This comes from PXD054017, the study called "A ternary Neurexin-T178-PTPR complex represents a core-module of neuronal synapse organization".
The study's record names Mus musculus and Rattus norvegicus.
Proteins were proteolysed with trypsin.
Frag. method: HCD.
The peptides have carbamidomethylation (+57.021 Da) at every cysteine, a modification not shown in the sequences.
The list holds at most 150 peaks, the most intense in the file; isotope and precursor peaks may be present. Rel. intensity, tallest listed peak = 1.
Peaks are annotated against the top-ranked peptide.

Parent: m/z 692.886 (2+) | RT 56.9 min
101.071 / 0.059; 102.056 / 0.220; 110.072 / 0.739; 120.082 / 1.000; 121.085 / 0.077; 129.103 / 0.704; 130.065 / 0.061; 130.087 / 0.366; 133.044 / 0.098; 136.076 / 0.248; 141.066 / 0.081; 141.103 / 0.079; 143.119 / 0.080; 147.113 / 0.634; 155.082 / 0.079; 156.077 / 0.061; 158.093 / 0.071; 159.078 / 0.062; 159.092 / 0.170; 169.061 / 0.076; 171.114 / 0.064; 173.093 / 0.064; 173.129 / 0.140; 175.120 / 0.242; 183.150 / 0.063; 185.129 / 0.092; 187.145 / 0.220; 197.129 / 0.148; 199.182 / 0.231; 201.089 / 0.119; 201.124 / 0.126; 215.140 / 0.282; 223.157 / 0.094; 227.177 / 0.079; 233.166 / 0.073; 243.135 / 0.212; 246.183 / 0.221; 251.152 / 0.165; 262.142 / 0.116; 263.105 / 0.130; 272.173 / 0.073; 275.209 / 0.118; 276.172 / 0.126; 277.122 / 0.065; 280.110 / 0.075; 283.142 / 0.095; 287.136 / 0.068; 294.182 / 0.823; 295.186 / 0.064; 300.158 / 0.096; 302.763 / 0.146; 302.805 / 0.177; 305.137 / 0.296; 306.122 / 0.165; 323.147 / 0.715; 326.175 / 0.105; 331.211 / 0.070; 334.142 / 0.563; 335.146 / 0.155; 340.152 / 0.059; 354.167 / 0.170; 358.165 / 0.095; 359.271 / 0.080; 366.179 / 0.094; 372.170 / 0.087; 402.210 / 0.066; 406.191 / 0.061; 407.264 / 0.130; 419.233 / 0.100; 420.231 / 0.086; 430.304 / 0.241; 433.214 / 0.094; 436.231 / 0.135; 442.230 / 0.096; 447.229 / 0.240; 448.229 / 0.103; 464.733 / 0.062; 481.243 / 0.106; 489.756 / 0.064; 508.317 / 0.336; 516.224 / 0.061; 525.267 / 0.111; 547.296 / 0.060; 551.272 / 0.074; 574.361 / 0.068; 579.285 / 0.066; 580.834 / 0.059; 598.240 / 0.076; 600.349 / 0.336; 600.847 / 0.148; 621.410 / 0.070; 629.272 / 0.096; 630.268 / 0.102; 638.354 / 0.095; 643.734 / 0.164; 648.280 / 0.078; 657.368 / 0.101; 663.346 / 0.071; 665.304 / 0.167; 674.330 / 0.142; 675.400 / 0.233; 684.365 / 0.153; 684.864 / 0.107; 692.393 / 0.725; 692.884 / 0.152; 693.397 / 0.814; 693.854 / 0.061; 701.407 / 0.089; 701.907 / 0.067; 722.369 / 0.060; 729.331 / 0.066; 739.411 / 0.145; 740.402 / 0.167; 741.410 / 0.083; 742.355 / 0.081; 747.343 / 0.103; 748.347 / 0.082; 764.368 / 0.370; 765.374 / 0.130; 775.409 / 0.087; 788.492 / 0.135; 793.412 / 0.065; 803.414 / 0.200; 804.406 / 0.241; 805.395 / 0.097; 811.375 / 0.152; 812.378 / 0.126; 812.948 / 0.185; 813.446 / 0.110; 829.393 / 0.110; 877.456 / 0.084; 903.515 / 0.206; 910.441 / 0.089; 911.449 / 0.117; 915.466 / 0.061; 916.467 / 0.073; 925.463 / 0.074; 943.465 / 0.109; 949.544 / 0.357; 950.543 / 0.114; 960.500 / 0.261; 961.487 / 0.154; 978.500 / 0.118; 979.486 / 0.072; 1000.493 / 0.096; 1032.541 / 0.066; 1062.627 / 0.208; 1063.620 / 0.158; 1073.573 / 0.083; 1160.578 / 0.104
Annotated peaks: 147.113 [y1], 294.182 [y2], 407.264 [y3], 508.317 [y4], 621.410 [y5], 949.544 [y8], 1062.627 [y9], 600.349 [y10^2], 657.368 [y11^2], 323.147 [b3], 436.231 [b4], 665.304 [b6], 764.368 [b7], 877.456 [b8], 978.500 [b9], 489.756 [b9^2], 129.103 [y1-H2O], 130.087 [y1-NH3], 276.172 [y2-H2O], 169.061 [b2-NH3], 305.137 [b3-H2O], 306.122 [b3-NH3], 648.280 [b6-NH3], 747.343 [b7-NH3], 960.500 [b9-H2O], 961.487 [b9-NH3], 481.243 [b9-NH3^2], 1073.573 [b10-H2O], 158.093 [a2], 684.365 [precursor-NH3^2], 692.884 [precursor^2], 187.145 [internal IT-CO], 197.129 [internal IT-H2O], 215.140 [internal IT], 223.157 [internal HL-CO], 251.152 [internal HL], 366.179 [internal HLD], 442.230 [internal LDNV], 110.072 [immonium H], 120.082 [immonium F], 121.085 [immonium F isotope], 295.186 [y2 isotope], 600.847 [y10^2 isotope], 684.864 [precursor-NH3^2 isotope], 748.347 [b7-NH3 isotope], 765.374 [b7 isotope], 950.543 [y8 isotope]
Hits: {"ANHLDNVITIFK": "99%"}
Mods: none
Calculated monoisotopic mass: 1383.7510 Da
Bonds covered: 10 of 11